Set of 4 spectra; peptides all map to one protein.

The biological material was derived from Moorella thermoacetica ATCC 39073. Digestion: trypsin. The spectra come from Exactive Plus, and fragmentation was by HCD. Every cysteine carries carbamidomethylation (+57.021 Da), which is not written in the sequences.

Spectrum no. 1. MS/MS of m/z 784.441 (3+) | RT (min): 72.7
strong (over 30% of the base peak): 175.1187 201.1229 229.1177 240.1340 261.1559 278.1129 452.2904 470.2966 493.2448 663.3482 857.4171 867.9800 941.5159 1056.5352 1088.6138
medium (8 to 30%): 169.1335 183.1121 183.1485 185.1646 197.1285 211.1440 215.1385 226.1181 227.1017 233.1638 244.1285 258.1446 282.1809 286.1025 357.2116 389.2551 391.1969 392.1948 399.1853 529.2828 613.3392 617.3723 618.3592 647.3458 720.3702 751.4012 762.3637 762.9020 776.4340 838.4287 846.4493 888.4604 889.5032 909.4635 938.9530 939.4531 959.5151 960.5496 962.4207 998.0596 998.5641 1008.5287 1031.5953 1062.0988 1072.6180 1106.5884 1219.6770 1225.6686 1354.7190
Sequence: VEKLFPLAVEHGAALIGLTMNK, firm, 99%
Explained peaks:
- internal PL-CO, 183.1485
- internal LT-H2O, 197.1285
- a2, 201.1229
- internal PL, 211.1440
- internal LT, 215.1385
- b2, 229.1177
- internal EK-H2O, 240.1340
- y2-NH3, 244.1285
- internal EK, 258.1446
- y2, 261.1559
- internal PLA, 282.1809
- b3, 357.2116
- internal KLF, 389.2551
- y3, 392.1948
- b4-H2O, 452.2904
- b4, 470.2966
- y4, 493.2448
- y12^2, 613.3392
- b5, 617.3723
- internal PLAVEH, 647.3458
- y6, 663.3482
- y15^2, 762.9020
- y7, 776.4340
- y17^2, 867.9800
- y8, 889.5032
- y18^2, 941.5159
- y9, 960.5496
- y19^2, 998.0596
- y19^2+i, 998.5641
- y10, 1031.5953
- y20^2, 1062.0988
- y11, 1088.6138
- y12, 1225.6686
- y13, 1354.7190

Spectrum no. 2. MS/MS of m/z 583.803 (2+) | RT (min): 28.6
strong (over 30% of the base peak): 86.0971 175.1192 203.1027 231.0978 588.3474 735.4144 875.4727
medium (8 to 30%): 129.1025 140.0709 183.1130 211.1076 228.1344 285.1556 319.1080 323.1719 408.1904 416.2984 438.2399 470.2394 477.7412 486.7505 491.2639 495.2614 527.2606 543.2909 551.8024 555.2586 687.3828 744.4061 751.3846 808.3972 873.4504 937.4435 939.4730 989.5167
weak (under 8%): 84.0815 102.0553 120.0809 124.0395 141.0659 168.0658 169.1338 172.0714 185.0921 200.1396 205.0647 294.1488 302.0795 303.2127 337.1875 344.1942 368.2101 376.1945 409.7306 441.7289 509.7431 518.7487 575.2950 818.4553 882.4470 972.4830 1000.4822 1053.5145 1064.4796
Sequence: INGM[+15.9949]FGDIKR, firm, 99%
Explained peaks:
- Imm-K-NH3, 84.0815
- Imm-L/I, 86.0971
- Imm-F, 120.0809
- internal NG, 172.0714
- y1, 175.1192
- a2, 200.1396
- internal GM[+15.9949], 205.0647
- b2-NH3, 211.1076
- b2, 228.1344
- b3, 285.1556
- y2, 303.2127
- internal NGM[+15.9949], 319.1080
- y6^2, 368.2101
- y7-CH4SO^2, 409.7306
- y3, 416.2984
- y8-CH4SO^2, 438.2399
- y7^2, 441.7289
- y8^2, 470.2394
- y9-CH4SO^2, 495.2614
- y9-NH3^2, 518.7487
- y9^2, 527.2606
- precursor-CH4SO^2, 551.8024
- precursor-NH3^2, 575.2950
- y5, 588.3474
- y6, 735.4144
- y7-CH4SO, 818.4553
- y8-CH4SO, 875.4727
- y7, 882.4470
- y8, 939.4730
- y9-CH4SO, 989.5167
- y9, 1053.5145
Another precursor seems to contribute: TEEGPVFNM[+15.9949]K, 2+, precursor 584.27. Ions: b2 231.0978, y2 294.1488, y3 408.1904, y4 555.2586, y6 751.3846, y7 808.3972, y8 937.4435

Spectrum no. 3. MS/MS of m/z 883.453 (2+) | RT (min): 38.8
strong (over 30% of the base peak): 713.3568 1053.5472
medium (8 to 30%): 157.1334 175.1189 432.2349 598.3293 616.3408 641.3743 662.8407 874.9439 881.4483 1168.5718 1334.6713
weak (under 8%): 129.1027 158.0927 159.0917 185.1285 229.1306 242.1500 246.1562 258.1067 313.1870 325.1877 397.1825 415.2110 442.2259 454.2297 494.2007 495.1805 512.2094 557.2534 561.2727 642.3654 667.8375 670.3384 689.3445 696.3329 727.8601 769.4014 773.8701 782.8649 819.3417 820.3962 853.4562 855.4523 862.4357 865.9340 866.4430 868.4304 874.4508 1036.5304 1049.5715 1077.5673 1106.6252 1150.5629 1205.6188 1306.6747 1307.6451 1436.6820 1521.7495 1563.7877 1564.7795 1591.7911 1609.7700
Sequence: AIQERDPAPVQEWAR, firm, 99%
Explained peaks:
- a2, 157.1334
- y1-NH3, 158.0927
- Imm-W, 159.0917
- y1, 175.1189
- b2, 185.1285
- y2-NH3, 229.1306
- internal IQ, 242.1500
- y2, 246.1562
- internal QE, 258.1067
- b3, 313.1870
- internal PVQ, 325.1877
- y3-NH3, 415.2110
- y3, 432.2349
- b4, 442.2259
- internal PVQE, 454.2297
- y4, 561.2727
- b5, 598.3293
- y11^2, 662.8407
- b12^2, 667.8375
- b6-NH3, 696.3329
- b6, 713.3568
- a8, 853.4562
- y7-NH3, 868.4304
- precursor-H2O^2, 874.4508
- precursor-NH3^2, 874.9439
- b8, 881.4483
- a10, 1049.5715
- y9, 1053.5472
- b10, 1077.5673
- y10-H2O, 1150.5629
- y10, 1168.5718
- b11, 1205.6188
- y11-H2O, 1306.6747
- y11-NH3, 1307.6451
- b12, 1334.6713
- y12-NH3, 1436.6820
- a14, 1563.7877
- a14+i, 1564.7795
- b14, 1591.7911

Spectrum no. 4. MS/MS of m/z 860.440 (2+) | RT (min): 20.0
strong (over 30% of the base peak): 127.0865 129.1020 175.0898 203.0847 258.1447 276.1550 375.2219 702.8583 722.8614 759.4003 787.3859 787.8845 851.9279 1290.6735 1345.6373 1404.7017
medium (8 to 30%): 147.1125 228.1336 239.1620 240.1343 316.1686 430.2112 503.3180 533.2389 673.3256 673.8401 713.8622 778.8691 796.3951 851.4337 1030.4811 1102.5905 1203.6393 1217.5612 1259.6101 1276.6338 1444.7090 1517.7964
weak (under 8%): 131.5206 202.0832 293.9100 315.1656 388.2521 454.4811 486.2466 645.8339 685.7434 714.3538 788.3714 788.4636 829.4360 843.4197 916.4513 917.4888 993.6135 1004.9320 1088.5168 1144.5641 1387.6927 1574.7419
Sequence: AMINSTNAEREKVEK, firm, 99%
Explained peaks:
- y1-H2O, 129.1020
- y1, 147.1125
- a2, 175.0898
- internal NS, 202.0832
- b2, 203.0847
- internal IN, 228.1336
- y2-H2O, 258.1447
- y2, 276.1550
- internal INS, 315.1656
- b3, 316.1686
- y3, 375.2219
- b4, 430.2112
- y4, 503.3180
- y11^2, 645.8339
- b12^2, 673.3256
- y12^2, 702.8583
- b13-H2O^2, 713.8622
- b13-NH3^2, 714.3538
- b13^2, 722.8614
- y13^2, 759.4003
- b14-NH3^2, 778.8691
- b14^2, 787.3859
- b14^2+i, 787.8845
- y6, 788.4636
- precursor-H2O^2, 851.4337
- precursor-NH3^2, 851.9279
- y7, 917.4888
- b10, 1088.5168
- y9, 1102.5905
- y10, 1203.6393
- b11, 1217.5612
- y11, 1290.6735
- b12, 1345.6373
- y12-NH3, 1387.6927
- y12, 1404.7017
- b13, 1444.7090
- y13, 1517.7964

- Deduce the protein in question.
  5-methyltetrahydrofolate:corrinoid/iron-sulfur protein co-methyltransferase (acsE, Q46389).

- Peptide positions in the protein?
  INGMFGDIKR (8-17), AIQERDPAPVQEWAR (18-32), AMINSTNAEREKVEK (93-107), VEKLFPLAVEHGAALIGLTMNK (105-126).

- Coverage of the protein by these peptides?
  The peptides include 59 of the 262 residues of the protein (23%).